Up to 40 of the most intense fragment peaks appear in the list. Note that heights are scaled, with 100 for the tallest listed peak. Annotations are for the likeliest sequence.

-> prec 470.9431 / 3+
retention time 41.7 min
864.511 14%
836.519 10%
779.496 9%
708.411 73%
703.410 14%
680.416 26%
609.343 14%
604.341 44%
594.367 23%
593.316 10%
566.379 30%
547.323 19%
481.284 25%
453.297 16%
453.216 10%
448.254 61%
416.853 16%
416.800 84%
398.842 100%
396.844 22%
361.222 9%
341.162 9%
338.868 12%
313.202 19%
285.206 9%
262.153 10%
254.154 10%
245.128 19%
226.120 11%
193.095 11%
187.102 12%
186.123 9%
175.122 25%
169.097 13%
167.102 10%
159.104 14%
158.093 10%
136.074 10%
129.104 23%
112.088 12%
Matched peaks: 175.122: y1 +R, 262.153: y2 +S, 361.222: y3 +V, 448.254: y4 +S, 547.323: y5 +V, 604.341: y6 +G, 703.410: y7 +V, 313.202: b3 +GVR, 481.284: b5 +PA, 594.367: b6 +I, 708.411: b7 +N, 864.511: b9 +VG, 158.093: y1-NH3, 245.128: y2-NH3, 129.104: a2, 285.206: a3, 453.297: a5, 566.379: a6, 836.519: a9, 169.097: int. PA, 112.088: imm(R-NH3)
Peptide: GVRPAINVGVSVSR (confidence 99%)
Mods: none; Explained intensity: 54%; Bonds covered: 10 of 13; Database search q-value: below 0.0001; Order not shown by the fragments: G1-R3, P4-A5

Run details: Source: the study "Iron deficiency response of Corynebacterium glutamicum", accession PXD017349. The sample derives from Corynebacterium glutamicum ATCC 13032. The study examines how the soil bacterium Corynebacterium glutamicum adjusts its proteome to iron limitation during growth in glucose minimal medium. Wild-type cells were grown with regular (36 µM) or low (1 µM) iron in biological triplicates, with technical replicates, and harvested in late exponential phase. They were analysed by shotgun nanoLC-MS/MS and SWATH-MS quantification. Experimental condition: strain: ATCC 13032; genotype: wild type; material: cells; medium: glucose minimal medium; time: late exponential phase; treatment: regular iron; dose: 36 µM iron. The sample was digested using trypsin. Mass spectrometer: TripleTOF 6600.